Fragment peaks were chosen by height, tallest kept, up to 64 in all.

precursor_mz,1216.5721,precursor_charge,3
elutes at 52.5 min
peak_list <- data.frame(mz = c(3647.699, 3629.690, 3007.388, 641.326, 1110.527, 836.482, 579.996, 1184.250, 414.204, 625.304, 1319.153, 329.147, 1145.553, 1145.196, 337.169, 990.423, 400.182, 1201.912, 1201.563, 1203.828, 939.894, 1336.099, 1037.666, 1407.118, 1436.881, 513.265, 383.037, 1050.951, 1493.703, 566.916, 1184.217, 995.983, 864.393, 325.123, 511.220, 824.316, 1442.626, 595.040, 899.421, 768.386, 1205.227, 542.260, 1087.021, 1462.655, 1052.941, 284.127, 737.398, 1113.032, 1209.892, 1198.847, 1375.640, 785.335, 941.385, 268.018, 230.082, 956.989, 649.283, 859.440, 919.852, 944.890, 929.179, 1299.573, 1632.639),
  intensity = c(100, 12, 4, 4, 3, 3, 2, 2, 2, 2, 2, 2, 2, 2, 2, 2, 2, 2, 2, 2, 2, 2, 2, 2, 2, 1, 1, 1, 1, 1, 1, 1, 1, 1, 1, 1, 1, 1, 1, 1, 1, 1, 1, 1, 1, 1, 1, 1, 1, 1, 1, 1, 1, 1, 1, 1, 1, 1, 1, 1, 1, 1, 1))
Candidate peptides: unassigned
Neutral mass: 3646.694 Da

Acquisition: Protease: trypsin. The experiment used Q Exactive as its mass spectrometer.